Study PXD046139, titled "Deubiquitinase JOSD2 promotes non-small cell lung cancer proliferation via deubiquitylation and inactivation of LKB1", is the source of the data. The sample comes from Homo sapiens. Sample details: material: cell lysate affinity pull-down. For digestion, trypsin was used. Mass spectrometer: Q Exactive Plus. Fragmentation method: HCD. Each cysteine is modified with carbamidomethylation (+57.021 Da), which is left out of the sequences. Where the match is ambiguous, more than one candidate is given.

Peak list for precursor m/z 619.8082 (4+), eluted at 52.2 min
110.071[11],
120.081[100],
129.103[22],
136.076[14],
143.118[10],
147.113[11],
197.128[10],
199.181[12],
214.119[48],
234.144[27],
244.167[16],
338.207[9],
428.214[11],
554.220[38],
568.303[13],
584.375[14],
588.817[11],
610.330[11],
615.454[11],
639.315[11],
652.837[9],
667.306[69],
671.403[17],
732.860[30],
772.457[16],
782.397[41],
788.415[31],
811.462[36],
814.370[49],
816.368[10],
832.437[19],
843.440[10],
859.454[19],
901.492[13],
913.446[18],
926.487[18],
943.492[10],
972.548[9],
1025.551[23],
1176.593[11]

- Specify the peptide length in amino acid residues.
  Residue count: 22.

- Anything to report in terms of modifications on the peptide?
  No modifications to list.

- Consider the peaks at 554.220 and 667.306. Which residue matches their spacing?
  The separation is 113.086, consistent with leucine or isoleucine (L/I) at residue mass 113.084.

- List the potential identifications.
  * HESAEIFVVCQGFLAPDKVDSK - 99%

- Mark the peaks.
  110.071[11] [immonium H],
120.081[100] [immonium F],
129.103[22] [y_1-H2O],
136.076[14] [unassigned],
143.118[10] [unassigned],
147.113[11] [y_1],
197.128[10] [unassigned],
199.181[12] [unassigned],
214.119[48] [unassigned],
234.144[27] [y_2],
244.167[16] [unassigned],
338.207[9] [unassigned],
428.214[11] [unassigned],
554.220[38] [b_5],
568.303[13] [unassigned],
584.375[14] [unassigned],
588.817[11] [y_11++],
610.330[11] [unassigned],
615.454[11] [unassigned],
639.315[11] [unassigned],
652.837[9] [y_12++],
667.306[69] [b_6],
671.403[17] [unassigned],
732.860[30] [y_13++],
772.457[16] [unassigned],
782.397[41] [y_14++],
788.415[31] [y_7],
811.462[36] [unassigned],
814.370[49] [b_7],
816.368[10] [unassigned],
832.437[19] [unassigned],
843.440[10] [unassigned],
859.454[19] [y_8],
901.492[13] [unassigned],
913.446[18] [b_8],
926.487[18] [unassigned],
943.492[10] [unassigned],
972.548[9] [y_9],
1025.551[23] [unassigned],
1176.593[11] [unassigned]

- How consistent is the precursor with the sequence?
  The theoretical m/z is 619.8099, which gives an error of -2.7 ppm.

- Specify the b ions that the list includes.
  b5, b6, b7 and b8.

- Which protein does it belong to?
  pre-rRNA 2'-O-ribose RNA methyltransferase FTSJ3 (FTSJ3, Q8IY81), residues 188 to 209.